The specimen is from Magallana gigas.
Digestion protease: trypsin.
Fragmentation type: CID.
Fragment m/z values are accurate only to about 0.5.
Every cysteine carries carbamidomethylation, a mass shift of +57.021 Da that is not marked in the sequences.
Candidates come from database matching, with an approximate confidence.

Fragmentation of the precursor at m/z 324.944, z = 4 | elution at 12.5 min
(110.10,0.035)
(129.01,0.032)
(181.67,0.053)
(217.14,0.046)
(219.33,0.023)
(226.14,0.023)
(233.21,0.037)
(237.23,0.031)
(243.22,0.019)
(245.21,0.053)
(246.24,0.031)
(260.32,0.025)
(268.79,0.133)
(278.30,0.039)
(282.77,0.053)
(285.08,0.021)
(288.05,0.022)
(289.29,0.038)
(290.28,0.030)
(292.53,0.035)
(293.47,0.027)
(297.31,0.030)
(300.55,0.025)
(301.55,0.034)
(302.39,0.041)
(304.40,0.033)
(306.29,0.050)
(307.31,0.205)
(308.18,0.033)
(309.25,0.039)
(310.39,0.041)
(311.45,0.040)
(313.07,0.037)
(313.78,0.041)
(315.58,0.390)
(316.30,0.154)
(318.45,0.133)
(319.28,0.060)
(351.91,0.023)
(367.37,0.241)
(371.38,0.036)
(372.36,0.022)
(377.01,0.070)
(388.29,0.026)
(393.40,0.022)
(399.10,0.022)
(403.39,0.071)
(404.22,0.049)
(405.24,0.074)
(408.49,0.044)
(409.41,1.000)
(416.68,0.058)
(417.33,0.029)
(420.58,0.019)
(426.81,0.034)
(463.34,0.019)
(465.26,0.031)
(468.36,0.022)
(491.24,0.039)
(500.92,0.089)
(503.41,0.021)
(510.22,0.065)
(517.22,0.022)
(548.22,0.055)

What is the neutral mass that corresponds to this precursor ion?
By the relation M = (m/z − 1.00728) × 4, M is 1295.747 Da.

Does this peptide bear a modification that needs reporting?
No, none to report.

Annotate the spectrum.
491.24 = y4 | 367.37 = y6++ | 500.92 = y9++ | 409.41 = y11+++ | 465.26 = b5

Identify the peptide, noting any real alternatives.
APKPAVLEESKK (confident, 99%)

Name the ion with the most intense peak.
It is y11+++ at m/z 409.41: the last 11 residues (PKPAVLEESKK), charge 3+.